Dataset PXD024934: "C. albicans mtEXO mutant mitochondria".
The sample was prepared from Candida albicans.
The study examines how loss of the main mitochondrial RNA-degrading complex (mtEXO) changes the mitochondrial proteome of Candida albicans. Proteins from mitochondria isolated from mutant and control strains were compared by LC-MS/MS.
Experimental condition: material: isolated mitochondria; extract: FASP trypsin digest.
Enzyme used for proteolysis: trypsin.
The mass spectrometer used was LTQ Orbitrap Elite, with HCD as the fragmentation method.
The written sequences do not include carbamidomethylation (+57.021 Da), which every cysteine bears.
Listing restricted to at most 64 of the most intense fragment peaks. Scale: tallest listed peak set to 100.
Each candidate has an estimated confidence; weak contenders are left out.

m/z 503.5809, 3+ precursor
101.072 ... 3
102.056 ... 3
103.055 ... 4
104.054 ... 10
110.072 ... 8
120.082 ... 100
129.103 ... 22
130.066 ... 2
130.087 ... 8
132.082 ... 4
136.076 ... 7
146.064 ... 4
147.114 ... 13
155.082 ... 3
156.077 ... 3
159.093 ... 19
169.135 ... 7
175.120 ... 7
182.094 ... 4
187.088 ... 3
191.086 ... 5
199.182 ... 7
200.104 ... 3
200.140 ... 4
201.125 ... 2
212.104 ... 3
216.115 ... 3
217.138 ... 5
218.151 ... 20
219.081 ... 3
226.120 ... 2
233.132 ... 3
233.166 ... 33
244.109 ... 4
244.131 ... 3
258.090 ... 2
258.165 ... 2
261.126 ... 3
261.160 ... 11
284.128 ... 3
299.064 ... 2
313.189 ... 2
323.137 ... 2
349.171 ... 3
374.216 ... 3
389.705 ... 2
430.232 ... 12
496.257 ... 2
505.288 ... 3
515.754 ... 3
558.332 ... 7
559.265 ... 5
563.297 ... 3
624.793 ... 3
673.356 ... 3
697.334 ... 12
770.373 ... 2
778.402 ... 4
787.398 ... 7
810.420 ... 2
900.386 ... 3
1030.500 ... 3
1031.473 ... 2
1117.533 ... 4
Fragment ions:
imm(M)	104.054
imm(F)	120.082
y1-H2O+	129.103
y1-NH3+	130.087
y1+	147.114
imm(W)	159.093
int. MS-CO	191.086
y2-H2O+	200.140
y2-NH3+	201.125
int. GW-CO	216.115
y2+	218.151
int. MS	219.081
a2+	233.166
int. GW	244.109
int. DK	244.131
b2+	261.160
int. PDA	284.128
y4+	430.232
y9++	515.754
y5+	558.332
y10++	559.265
y11++	624.793
y6+	673.356
y7-NH3+	770.373
y7+	787.398
y9+	1030.500
y10+	1117.533
ID: FLMSGWNDKPDAK, probability 0.99
Mods: none | Precursor error: +5.2 ppm | Explained intensity: 69% | From protein: Mannan endo-1,6-alpha-mannosidase (CAALFM_C302140CA, A0A1D8PJF0) | Position in protein: 137-149 | Taxon: Candida albicans | Measured neutral mass: 1507.721 Da | Residues whose order the peaks leave open: F1-L2, G5-W6, P10-D11